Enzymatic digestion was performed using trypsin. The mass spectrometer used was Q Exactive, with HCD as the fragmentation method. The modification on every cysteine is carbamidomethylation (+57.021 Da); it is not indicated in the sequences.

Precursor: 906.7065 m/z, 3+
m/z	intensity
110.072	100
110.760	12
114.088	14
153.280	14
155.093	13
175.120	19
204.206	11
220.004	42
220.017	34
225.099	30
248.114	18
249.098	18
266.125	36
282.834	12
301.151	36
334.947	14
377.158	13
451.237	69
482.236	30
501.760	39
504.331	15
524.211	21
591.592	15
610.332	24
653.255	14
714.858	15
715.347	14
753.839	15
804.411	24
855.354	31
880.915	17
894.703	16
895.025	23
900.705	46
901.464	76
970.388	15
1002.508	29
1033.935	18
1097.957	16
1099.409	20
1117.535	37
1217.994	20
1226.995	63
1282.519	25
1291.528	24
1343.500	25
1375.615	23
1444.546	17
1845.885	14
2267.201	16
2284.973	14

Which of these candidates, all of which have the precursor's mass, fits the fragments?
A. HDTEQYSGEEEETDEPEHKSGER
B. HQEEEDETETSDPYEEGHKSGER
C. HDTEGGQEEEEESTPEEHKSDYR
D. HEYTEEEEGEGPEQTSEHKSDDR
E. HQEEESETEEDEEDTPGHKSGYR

E - HQEEESETEEDEEDTPGHKSGYR.

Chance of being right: 99%
Peak annotations: H immonium (110.072) | y8 (901.464) | y8++ (451.237) | y21++ (1226.995) | precursor-H2O+++ (900.705) | y9++ (501.760) | y10 (1117.535) | b2 (266.125) | y4 (482.236) | y9 (1002.508) | b11 (1343.500) | y22-NH3++ (1282.519) | y5 (610.332) | y7 (804.411) | y12 (1375.615) | b4 (524.211) | b9 (1099.409) | y21-H2O++ (1217.994) | y1 (175.120) | b2-H2O (248.114) | b2-NH3 (249.098) | y19++ (1097.957) | b8 (970.388) | b5 (653.255) | b3-H2O (377.158)